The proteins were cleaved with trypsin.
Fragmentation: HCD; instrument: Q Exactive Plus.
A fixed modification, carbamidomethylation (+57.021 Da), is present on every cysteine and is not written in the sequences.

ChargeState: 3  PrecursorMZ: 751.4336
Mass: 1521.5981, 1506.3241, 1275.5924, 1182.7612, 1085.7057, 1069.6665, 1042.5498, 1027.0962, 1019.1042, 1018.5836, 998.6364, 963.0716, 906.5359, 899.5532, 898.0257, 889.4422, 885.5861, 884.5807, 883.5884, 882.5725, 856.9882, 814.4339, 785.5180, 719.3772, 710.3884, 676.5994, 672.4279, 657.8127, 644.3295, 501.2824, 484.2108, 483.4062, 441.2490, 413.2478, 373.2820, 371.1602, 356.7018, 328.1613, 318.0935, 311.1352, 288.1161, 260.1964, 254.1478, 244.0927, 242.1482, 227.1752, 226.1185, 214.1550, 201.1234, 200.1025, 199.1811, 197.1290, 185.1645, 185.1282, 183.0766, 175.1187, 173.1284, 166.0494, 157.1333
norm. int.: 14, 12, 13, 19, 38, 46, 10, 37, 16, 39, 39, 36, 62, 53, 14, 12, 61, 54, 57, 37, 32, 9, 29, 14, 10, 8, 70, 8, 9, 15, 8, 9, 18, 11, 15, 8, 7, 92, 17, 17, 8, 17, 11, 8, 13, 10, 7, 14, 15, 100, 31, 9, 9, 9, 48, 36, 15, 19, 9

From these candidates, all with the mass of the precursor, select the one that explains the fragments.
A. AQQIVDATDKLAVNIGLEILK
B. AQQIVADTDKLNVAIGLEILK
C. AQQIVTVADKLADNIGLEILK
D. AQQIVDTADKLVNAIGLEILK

A, peptide AQQIVDATDKLAVNIGLEILK. Matched b and y ions: 15 for A, 13 for B, 12 for C and 13 for D.

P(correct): 99%
Annotation: y2 at 260.1964; y3 at 373.2820; y6 at 672.4279; y7 at 785.5180; y8 at 899.5532; y9 at 998.6364; y10 at 1069.6665; y11 at 1182.7612; y16++ at 856.9882; y17++ at 906.5359; y18++ at 963.0716; y19++ at 1027.0962; b2 at 200.1025; b3 at 328.1613; b4 at 441.2490; y17-NH3++ at 898.0257; y19-NH3++ at 1018.5836; b2-NH3 at 183.0766; b3-NH3 at 311.1352; int. LA-CO at 157.1333; int. LA at 185.1282; int. IL-CO at 199.1811; int. QI-CO at 214.1550; int. IL at 227.1752; int. QI at 242.1482